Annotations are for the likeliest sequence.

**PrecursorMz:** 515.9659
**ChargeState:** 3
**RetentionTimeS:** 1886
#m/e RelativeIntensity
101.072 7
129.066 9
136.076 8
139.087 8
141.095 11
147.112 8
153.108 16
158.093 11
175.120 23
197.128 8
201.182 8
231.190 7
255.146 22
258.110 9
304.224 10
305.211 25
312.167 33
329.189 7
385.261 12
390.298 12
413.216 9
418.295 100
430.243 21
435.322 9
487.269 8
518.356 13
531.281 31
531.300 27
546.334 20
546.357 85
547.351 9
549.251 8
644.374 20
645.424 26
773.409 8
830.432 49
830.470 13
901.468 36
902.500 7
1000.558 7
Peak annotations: y1 +R (175.120) | y3 +GP (329.189) | y4 +T (430.243) | y5 +T (531.281) | y6 +I (644.374) | y7 +E (773.409) | y8 +G (830.432) | y9 +A (901.468) | y10 +V (1000.558) | b1 +[iTRAQ8plex]-L (418.295) | b2 +Q (546.357) | b3 +V (645.424) | y1-NH3 (158.093) | y2-NH3 (255.146) | y3-NH3 (312.167) | y4-NH3 (413.216) | a1 (390.298) | a2 (518.356) | int AG (129.066) | int AGE (258.110) | imm(Q) (101.072) | tag ion (305.211)
Candidate peptides:
  [iTRAQ8plex]-LQVAGEITTGPR | confident
PTMs: an iTRAQ 8-plex tag on the N-terminus
Elemental formula: C60[13C]7H116N19[15N]O21
Monoisotopic mass: 1544.8829 Da
Intensity explained: 74%
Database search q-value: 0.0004
Observed mass: 1544.876 Da

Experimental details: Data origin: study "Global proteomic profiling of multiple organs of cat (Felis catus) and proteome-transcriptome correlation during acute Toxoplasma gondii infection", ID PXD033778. organism=Felis catus. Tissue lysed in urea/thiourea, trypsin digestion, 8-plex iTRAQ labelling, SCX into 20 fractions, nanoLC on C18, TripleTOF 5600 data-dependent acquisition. Sample conditions: time: 7 days post-infection. Digestion protease: trypsin. Recorded on TripleTOF 5600.